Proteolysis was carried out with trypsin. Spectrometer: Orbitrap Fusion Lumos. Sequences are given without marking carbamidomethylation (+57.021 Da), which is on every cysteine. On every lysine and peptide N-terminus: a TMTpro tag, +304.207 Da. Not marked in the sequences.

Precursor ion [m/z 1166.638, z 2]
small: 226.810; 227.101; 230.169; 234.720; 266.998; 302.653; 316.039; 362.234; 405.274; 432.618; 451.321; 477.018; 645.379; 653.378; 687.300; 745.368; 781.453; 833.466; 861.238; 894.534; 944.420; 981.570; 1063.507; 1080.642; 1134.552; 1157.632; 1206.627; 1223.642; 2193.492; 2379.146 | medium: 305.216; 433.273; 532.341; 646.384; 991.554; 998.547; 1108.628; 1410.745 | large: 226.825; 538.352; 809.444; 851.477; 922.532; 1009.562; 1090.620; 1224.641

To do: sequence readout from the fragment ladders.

The precursor, m/z 1166.638 with charge state 2+, has neutral mass 2331.261 Da.

y-ion ladder, read starting at the C-terminus, from H2O plus a proton (19.018):
y1 451.321: +432.303 = K(+304.21)
y2 538.352: +87.031 = S
y3 653.378: +115.026 = D
y5 851.477: +198.099 = a gap (could be P + T, in either order)
y6 998.547: +147.070 = F
y8 1224.641: +226.094 = a gap (could be E + P, in either order)
y10 1410.745: +186.104 = a gap (could be S + V, in either order)
Delta (MH+ - last y): 921.52 = an unassigned stretch

Beginning at a proton (1.007), read the b ions from the N-terminus:
b1 362.234: +361.227 = G with the terminal +304.21
b2 433.273: +71.039 = A
b3 532.341: +99.068 = V
b4 646.384: +114.043 = N
b5 809.444: +163.060 = Y
b6 922.532: +113.088 = L/I
b7 1009.562: +87.030 = S
b8 1108.628: +99.066 = V

Sequence with mass gaps: GAVNYLSV[gap 226.094]F[gap 198.099]DSK. Any L could be I.

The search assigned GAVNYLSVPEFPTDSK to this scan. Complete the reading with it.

226.094 = PE (calculated 226.095)
198.099 = PT (calculated 198.100)
Total: 2331.261 Da calculated, 2331.261 Da from the precursor.

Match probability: 99%
Fragment ions: 451.321 y1, 538.352 y2, 653.378 y3, 851.477 y5, 998.547 y6, 1224.641 y8, 1410.745 y10, 362.234 b1, 433.273 b2, 532.341 b3, 646.384 b4, 809.444 b5, 922.532 b6, 1009.562 b7, 1108.628 b8, 833.466 y5-H2O, 1206.627 y8-H2O, 991.554 b7-H2O, 1090.620 b8-H2O, 405.274 a2, 781.453 a5, 894.534 a6, 981.570 a7, 1080.642 a8, 1157.632 precursor-H2O^2, 227.101 int. PE, 687.300 int. PEFPTD, 305.216 whole tag